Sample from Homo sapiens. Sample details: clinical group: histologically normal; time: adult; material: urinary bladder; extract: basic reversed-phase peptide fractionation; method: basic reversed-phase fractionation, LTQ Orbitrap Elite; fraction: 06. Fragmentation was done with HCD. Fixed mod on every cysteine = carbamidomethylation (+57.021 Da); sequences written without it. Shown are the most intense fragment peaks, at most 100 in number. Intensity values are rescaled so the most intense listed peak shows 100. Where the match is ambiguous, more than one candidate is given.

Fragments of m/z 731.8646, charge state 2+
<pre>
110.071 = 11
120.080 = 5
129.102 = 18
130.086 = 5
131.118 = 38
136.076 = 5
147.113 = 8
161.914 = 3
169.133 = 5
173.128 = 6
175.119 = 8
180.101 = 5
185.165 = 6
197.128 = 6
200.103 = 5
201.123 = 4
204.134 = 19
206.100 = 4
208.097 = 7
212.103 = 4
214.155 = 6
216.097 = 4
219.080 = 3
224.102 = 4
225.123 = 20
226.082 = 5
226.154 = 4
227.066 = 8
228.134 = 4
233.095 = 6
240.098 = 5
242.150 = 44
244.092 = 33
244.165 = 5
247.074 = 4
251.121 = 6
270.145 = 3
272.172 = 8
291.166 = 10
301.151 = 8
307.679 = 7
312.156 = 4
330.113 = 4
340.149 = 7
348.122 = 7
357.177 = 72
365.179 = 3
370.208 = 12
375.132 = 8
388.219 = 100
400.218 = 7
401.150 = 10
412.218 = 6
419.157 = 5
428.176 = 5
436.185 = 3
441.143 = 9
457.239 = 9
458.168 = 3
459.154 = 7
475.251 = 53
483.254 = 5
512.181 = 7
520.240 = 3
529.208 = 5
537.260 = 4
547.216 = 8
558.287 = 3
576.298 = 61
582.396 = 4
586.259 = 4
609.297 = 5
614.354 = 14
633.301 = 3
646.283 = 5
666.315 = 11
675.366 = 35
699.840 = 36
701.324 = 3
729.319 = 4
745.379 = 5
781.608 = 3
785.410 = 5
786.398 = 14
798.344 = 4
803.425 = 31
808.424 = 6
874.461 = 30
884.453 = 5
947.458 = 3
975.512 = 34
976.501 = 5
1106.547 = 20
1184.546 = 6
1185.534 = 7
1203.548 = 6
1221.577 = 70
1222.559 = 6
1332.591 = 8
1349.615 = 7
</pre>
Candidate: IQDMTAQVTSPSGK (prob. 99%)
Modified residues: none; Chemical formula: C60H103N17O23S; Theoretical neutral mass: 1461.7133 Da; Error: +0.9 ppm; Cleavages seen: 12 of 13; Protein's organism: Homo sapiens; Neutral mass: 1461.715 Da
Fragment annotation: y1 147.113, y2 204.134, y3 291.166, y4 388.219, y5 475.251, y6 576.298, y7 675.366, y8 803.425, y9 874.461, y10 975.512, y11 1106.547, y12 1221.577, b2 242.150, b3 357.177, y1-H2O 129.102, y1-NH3 130.086, y4-H2O 370.208, y5-H2O 457.239, y6-H2O 558.287, y8-H2O 785.410, y8-NH3 786.398, y13-H2O++ 666.315, b2-NH3 225.123, b3-NH3 340.149, a2 214.155, VT-CO internal 173.128, AQ internal 200.103, VT internal 201.123, QD-CO internal 216.097, DM-CO internal 219.080, QV internal 228.134, MT internal 233.095, QD internal 244.092, DM internal 247.074, TAQ internal 301.151, DMT-H2O internal 330.113, DMT internal 348.122, QDM internal 375.132, TAQV internal 400.218, DMTA internal 419.157